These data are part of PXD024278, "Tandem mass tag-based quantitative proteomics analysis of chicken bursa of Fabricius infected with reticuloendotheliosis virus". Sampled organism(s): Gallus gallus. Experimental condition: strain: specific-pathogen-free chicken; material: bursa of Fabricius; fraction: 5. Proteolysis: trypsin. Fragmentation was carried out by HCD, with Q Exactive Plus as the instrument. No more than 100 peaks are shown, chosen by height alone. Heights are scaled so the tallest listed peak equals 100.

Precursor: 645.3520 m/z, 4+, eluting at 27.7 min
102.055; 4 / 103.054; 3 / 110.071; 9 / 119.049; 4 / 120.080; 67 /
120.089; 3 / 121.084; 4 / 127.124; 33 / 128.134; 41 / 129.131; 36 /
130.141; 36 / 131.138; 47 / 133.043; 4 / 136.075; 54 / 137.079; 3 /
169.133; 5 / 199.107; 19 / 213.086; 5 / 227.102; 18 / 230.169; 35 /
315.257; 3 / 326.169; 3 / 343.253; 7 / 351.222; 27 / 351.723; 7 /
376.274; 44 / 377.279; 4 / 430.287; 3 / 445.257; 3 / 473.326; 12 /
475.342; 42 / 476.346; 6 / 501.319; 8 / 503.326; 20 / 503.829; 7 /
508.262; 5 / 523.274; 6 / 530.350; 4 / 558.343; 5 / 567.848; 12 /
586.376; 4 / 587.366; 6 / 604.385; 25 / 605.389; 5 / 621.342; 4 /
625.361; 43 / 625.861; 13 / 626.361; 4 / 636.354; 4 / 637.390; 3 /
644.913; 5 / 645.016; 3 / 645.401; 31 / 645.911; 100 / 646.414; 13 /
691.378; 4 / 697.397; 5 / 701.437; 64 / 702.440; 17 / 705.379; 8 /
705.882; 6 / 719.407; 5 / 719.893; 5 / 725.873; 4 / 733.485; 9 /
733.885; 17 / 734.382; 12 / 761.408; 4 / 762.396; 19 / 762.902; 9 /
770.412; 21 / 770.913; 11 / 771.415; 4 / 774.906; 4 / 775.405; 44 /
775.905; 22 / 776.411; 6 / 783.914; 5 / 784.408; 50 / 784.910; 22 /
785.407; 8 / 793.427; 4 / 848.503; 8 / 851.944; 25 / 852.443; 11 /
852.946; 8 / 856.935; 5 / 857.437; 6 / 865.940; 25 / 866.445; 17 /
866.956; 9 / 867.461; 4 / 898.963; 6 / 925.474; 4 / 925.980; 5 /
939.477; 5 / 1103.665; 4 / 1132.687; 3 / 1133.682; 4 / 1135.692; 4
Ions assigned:
mz,ion
102.055,imm. E
120.080,imm. F
121.084,imm. F 13C
127.124,reporter
128.134,reporter
129.131,reporter
130.141,reporter
131.138,reporter
133.043,imm. C(cam)
136.075,imm. Y
137.079,imm. Y 13C
199.107,int. PE-CO
227.102,int. PE
230.169,cleaved tag
315.257,a1+
326.169,int. PEV
343.253,b1+
351.222,y4++
351.723,y4++ 13C
376.274,y1+
377.279,y1+ 13C
430.287,b2+
473.326,a3+
475.342,y2+
476.346,y2+ 13C
501.319,b3+
503.326,b5++
503.829,b5++ 13C
567.848,b6++
586.376,y3-H2O+
604.385,y3+
605.389,y3+ 13C
625.361,b7++
625.861,b7++ 13C
626.361,b7++ 13C2
701.437,y4+
702.440,y4+ 13C
705.379,b8++
705.882,b8++ 13C
733.885,b9++
734.382,b9++ 13C
775.405,b10-H2O++
775.905,b10-H2O++ 13C
776.411,b10-H2O++ 13C2
784.408,b10++
784.910,b10++ 13C
785.407,b10++ 13C2
848.503,y5+
856.935,b11-H2O++
857.437,b11-NH3++
865.940,b11++
866.445,b11++ 13C
939.477,b12++
Peptide call: [TMT6plex]-ISAFK[TMT6plex]EDC[Carbamidomethyl]GTYFPEVK[TMT6plex] 99%
Mass error: +1.2 ppm; Share of listed intensity explained: 71%; Backbone bonds with an ion: 14 of 15; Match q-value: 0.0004; Protein match: 5'-nucleotidase domain-containing protein 1 (NT5DC1, E1C3Z6); Taxon: Gallus gallus; Observed mass: 2577.379 Da; Stretches of unproven order: F4-K5